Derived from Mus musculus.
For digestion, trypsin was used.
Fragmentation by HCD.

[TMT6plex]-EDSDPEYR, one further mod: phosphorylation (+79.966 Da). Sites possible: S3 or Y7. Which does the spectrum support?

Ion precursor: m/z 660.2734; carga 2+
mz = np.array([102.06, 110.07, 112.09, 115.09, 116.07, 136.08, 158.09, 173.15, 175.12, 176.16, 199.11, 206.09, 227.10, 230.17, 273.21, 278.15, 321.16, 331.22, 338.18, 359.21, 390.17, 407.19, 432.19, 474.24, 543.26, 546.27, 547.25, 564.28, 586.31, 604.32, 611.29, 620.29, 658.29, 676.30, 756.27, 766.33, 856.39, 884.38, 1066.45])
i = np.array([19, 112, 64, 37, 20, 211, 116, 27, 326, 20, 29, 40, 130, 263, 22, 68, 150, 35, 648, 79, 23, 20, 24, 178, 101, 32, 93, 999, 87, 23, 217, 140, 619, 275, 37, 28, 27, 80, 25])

The modified residue is S3: [TMT6plex]-EDS[Phospho]DPEYR. The signal assigned to y2 at 338.18, y4 at 564.28 and b4 at 756.27 is compatible with S3 and not with Y7.

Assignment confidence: 0.99
Fragment ions: Imm-E = 102.06, Imm-R-NH3 = 112.09, Imm-Y = 136.08, y1-NH3 = 158.09, y1 = 175.12, internal PE-CO = 199.11, internal PE = 227.10, whole tag = 230.17, y2-NH3 = 321.16, a1 = 331.22, y2 = 338.18, b1 = 359.21, internal PEY = 390.17, b2 = 474.24, b3-H3PO4 = 543.26, y4-H2O = 546.27, y4-NH3 = 547.25, y4 = 564.28, precursor-H3PO4^2 = 611.29, b4-H3PO4 = 658.29, b4 = 756.27, b6-H3PO4 = 884.38